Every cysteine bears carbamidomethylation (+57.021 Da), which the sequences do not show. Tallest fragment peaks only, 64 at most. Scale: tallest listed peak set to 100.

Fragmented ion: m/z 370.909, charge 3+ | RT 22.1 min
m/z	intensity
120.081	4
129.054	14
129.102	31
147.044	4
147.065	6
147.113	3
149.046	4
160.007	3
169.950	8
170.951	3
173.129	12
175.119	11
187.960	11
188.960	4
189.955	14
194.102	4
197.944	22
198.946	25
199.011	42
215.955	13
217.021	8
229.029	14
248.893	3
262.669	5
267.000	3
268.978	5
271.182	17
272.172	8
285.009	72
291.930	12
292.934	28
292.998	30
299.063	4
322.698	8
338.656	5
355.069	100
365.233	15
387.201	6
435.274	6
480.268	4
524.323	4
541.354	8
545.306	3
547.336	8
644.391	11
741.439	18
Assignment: KIKPPFKPR (90%)
Backbone bonds with an ion: 6 of 8; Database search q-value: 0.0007; From protein: Protein kinase C epsilon type (PRKCE, Q02156); Location: 680-688; Protein's organism: Homo sapiens; Precursor neutral mass: 1109.705 Da
Explained peaks: imm(F) 120.081; y1 175.119; y2 272.172; y5²⁺ 322.698; p-NH3³⁺ 365.233; y7²⁺ 435.274; y4 547.336; y5 644.391; y6 741.439

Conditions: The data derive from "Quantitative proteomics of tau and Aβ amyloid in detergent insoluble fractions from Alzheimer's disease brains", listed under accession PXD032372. The sample analysed here came from Homo sapiens. Sarkosyl-insoluble pellets from frontal cortex of Alzheimer's disease brains were analysed by quantitative proteomics to measure amyloid-beta and tau peptides and their modifications. All runs are from AD brains; there is no control group. Experimental condition: material: frontal cortex; clinical group: Alzheimer's disease. Enzymatic digestion was performed using trypsin. Tandem mass spectra were obtained on Orbitrap Eclipse by means of HCD fragmentation.